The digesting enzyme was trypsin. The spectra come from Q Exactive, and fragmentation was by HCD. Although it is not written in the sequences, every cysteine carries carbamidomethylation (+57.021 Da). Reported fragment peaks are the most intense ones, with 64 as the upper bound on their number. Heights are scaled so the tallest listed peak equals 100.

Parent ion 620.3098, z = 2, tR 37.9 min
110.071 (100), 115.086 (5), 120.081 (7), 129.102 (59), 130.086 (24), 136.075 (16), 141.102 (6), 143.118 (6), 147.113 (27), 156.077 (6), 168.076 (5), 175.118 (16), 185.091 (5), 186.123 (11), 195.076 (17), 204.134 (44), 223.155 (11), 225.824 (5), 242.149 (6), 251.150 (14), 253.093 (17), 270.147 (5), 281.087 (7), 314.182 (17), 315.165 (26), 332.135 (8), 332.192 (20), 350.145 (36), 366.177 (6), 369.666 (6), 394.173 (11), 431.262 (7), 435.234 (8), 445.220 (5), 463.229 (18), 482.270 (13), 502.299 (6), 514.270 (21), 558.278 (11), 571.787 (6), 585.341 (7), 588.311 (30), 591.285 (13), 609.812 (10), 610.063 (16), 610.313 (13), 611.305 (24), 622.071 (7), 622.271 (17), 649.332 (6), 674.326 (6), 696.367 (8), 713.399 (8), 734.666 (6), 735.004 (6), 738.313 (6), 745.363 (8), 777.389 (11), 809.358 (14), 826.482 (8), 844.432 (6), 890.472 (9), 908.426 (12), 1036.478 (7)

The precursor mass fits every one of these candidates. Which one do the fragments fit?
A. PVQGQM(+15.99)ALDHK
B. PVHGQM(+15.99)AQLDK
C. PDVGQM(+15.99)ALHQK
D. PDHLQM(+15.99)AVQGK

D, peptide PDHLQM(+15.99)AVQGK. b and y ions matched: 2 for A, 2 for B, 3 for C and 17 for D.

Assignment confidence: high
Annotation:
110.07 → imm. H
129.10 → y1-H2O
130.09 → y1-NH3
147.11 → y1
185.09 → a2
186.12 → y2-H2O
195.08 → b2-H2O
204.13 → y2
223.16 → HL-CO internal
242.15 → LQ internal
251.15 → HL internal
253.09 → DH internal
314.18 → y3-H2O
315.17 → y3-NH3
332.14 → b3-H2O
332.19 → y3
350.15 → b3
366.18 → DHL internal
369.67 → b6²⁺
431.26 → y4
435.23 → a4
445.22 → b4-H2O
463.23 → b4
482.27 → y9-CH4SO²⁺
502.30 → y5
514.27 → y9²⁺
571.79 → y10²⁺
588.31 → precursor-CH4SO²⁺
591.29 → b5
611.31 → precursor-H2O²⁺
649.33 → y6
674.33 → b6-CH4SO
745.36 → b7-CH4SO
777.39 → y7
809.36 → b7
844.43 → b8-CH4SO
890.47 → y8
908.43 → b8
1036.48 → b9